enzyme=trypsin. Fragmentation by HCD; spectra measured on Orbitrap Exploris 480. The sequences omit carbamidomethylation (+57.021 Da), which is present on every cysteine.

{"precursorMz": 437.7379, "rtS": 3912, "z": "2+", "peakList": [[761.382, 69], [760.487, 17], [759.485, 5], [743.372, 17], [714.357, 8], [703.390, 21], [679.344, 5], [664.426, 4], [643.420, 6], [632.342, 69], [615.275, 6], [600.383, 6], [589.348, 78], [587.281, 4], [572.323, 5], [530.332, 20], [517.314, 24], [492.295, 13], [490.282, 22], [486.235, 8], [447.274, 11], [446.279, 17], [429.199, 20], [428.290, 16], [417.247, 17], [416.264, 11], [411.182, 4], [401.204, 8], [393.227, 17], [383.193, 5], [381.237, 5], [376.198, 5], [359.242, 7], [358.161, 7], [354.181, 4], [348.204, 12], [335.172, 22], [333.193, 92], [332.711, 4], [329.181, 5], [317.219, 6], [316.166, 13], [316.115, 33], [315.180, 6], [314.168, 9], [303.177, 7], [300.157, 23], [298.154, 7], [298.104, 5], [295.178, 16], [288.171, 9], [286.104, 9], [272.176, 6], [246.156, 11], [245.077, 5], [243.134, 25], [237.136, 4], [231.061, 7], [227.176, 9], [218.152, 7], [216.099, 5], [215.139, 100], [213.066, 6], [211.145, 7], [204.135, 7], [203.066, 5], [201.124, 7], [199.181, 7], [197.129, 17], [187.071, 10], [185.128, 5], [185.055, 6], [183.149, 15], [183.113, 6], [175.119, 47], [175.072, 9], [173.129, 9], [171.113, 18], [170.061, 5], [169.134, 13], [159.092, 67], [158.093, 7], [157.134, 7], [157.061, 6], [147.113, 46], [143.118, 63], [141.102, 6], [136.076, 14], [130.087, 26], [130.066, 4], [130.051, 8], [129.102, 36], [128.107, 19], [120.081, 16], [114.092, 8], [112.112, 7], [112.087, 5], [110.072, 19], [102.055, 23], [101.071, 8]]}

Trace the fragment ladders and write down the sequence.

The precursor is at m/z 437.7379, its charge is 2+, and its neutral mass is 873.461 Da.

y ions, from the C-terminus, starting at water plus a proton (19.018):
y1 147.113: +128.095 = K
y2 333.193: +186.080 = W
y3 446.279: +113.086 = L/I
y4 517.314: +71.035 = A
y5 632.342: +115.028 = D
y6 761.382: +129.040 = E
Between the last y ion and the whole peptide (MH+): 113.09 = L/I

b series, reading in from the N-terminus, initial value a proton (1.007):
b2 243.134: +242.127 = possibly E + L/I, or K + N
b3 358.161: +115.027 = D
b4 429.199: +71.038 = A
What is left from the last b ion to MH+ less water: 427.26 = an unassigned stretch

The spectrum matches LEDALWK, whose calculated mass is 873.460 Da. The masses do not tell L from I, so that choice is not read from the ladders.

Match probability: 99%
Fragment assignments:
y1	147.113
y2	333.193
y3	446.279
y4	517.314
y5	632.342
y6	761.382
b2	243.134
b3	358.161
b4	429.199
y1-H2O	129.102
y1-NH3	130.087
y2-H2O	315.180
y2-NH3	316.166
y6-H2O	743.372
a2	215.139
a4	401.204
int(EDA-H2O)	298.104
int(DAL)	300.157
int(EDA)	316.115
int(DALW)	486.235
imm(E)	102.055
imm(W)	159.092